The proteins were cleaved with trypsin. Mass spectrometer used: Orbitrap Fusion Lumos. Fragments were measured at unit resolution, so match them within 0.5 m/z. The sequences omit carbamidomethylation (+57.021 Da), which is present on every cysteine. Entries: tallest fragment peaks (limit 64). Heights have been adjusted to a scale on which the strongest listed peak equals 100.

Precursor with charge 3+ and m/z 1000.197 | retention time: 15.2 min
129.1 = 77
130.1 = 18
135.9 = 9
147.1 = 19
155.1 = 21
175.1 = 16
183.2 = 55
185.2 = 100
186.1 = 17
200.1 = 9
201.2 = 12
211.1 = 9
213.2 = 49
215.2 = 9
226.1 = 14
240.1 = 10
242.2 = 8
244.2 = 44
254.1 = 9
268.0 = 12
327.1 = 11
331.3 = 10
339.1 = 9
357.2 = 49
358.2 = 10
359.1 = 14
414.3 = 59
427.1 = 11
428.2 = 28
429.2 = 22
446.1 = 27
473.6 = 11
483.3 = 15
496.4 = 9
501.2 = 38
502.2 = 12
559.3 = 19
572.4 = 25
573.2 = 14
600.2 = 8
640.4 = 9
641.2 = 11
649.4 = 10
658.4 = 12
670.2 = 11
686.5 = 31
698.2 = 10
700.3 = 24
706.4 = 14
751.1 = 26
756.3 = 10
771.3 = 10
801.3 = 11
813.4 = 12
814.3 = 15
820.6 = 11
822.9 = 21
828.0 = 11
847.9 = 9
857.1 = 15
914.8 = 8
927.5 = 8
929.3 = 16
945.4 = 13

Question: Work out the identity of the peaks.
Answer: 129.1 is y1-H2O, 147.1 is y1, 185.2 is a2, 213.2 is b2, 242.2 is y2-H2O, 357.2 is y3, 358.2 is y3 M+1, 414.3 is y4, 483.3 is y5-H2O, 501.2 is y5, 502.2 is y5 M+1, 572.4 is y6, 658.4 is b6, 686.5 is y7, 822.9 is y15 2+, 857.1 is b15 2+, 945.4 is y9

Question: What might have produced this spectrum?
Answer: VISDKDLELLLDRSDLIDQMNASGPIK [99%]

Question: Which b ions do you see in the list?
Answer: b2, b6 and b15.

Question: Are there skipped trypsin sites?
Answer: 2, namely after K5 and R13.

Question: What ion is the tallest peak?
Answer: m/z: 185.2 | Ion: a2 | Description: the first 2 residues (VI), charge 1+, minus CO

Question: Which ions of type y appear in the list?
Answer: y1, y3, y4, y5, y6, y7, y9 and y15.